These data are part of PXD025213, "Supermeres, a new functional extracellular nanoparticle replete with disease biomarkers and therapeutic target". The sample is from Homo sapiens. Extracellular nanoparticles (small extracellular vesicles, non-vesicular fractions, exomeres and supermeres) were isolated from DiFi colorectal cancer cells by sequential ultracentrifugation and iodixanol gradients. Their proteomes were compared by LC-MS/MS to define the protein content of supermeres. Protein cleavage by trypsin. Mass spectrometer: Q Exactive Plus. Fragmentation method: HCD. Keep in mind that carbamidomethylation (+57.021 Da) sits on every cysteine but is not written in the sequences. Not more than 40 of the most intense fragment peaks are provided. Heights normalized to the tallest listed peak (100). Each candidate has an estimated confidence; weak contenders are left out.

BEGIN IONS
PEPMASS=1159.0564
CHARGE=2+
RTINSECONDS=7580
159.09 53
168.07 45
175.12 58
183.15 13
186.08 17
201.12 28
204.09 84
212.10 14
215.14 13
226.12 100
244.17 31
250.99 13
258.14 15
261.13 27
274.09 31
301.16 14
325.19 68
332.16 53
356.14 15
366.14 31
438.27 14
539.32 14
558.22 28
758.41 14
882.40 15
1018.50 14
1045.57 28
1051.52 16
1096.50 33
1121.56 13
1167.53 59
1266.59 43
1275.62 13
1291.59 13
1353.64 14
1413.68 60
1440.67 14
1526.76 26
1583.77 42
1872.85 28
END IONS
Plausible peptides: {"ALM[Oxidation]LCEGLFVADVTDFEGWK": 0.90}
Modifications: oxidation on M3 | Cleavages seen: 9 of 19 | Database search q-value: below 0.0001 | Residues the ladder does not order: A1-M3, C5-E6, D12-V13, T14-K20
Annotated peaks:
159.09	immonium W
332.16	b3
882.40	y7
1096.50	y9
1167.53	y10
1266.59	y11
1413.68	y12
1526.76	y13
1583.77	y14
1872.85	y16